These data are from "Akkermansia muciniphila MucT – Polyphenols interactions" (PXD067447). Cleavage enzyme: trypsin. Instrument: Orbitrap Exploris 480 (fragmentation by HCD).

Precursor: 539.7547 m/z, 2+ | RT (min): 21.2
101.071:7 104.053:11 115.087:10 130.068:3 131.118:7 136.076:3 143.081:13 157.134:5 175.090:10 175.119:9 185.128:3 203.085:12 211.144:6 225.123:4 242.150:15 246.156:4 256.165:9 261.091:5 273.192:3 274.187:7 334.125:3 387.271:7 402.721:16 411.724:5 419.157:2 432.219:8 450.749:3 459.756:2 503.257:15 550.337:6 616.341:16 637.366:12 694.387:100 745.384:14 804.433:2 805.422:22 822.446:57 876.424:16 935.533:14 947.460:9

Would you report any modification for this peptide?
Nope.

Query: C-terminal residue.
R = arginine.

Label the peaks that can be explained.
175.119 = y1 +R; 246.156 = y2 +A; 432.219 = y4 +GE; 503.257 = y5 +A; 616.341 = y6 +L; 745.384 = y7 +E; 876.424 = y8 +M; 947.460 = y9 +A; 203.085 = b2 +MA; 334.125 = b3 +M; 175.090 = a2; 242.150 = internal-LAG; 104.053 = immonium M

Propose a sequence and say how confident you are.
MAMELAGEAR
Chance of being right: 99%
Likely co-fragmented peptide: AALQGSYIVR [z=2] - 143.081 = b2; 256.165 = b3; 274.187 = y2; 387.271 = y3; 550.337 = y4; 637.366 = y5; 694.387 = y6; 822.446 = y7; 935.533 = y8